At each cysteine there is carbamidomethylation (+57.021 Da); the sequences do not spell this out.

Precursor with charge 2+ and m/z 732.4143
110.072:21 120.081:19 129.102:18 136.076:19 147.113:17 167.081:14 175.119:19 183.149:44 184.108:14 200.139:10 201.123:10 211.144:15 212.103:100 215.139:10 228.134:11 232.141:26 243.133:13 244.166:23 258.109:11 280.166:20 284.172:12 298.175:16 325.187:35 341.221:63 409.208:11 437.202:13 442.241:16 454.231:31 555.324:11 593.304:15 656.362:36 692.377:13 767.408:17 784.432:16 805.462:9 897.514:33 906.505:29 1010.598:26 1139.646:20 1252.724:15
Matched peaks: 147.113 y1 +K, 284.172 y2 +H, 442.241 y4 +TG, 555.324 y5 +L, 784.432 y7 +QT, 897.514 y8 +L, 1010.598 y9 +L, 1139.646 y10 +E, 1252.724 y11 +L, 212.103 b2 +PN, 325.187 b3 +L, 454.231 b4 +E, 129.102 y1-H2O, 767.408 y7-NH3, 437.202 b4-NH3, 184.108 a2, 200.139 int NL-CO, 215.139 int TL, 228.134 int NL, 243.133 int LE, 110.072 Imm-H
Rank 1: PNLELLQTLTGHK
Reliability: almost certain
Theoretical neutral mass: 1462.8144 Da
Precursor mass error: -0.2 ppm
Matched intensity: 53%
Protein's organism: Spodoptera frugiperda
Measured neutral mass: 1462.814 Da

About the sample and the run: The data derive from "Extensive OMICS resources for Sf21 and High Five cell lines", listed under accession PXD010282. Species in the dataset: Spodoptera frugiperda and Trichoplusia ni. Sample conditions: strain: Sf21; material: cells; extract: tryptic peptides, high pH reversed-phase prefractionated; method: MaxQuant Andromeda peak list, HCD FTMS. Digestion was done with trypsin. These are deconvoluted peaks, so an ion of higher charge, the precursor included, can appear at its 1+ m/z.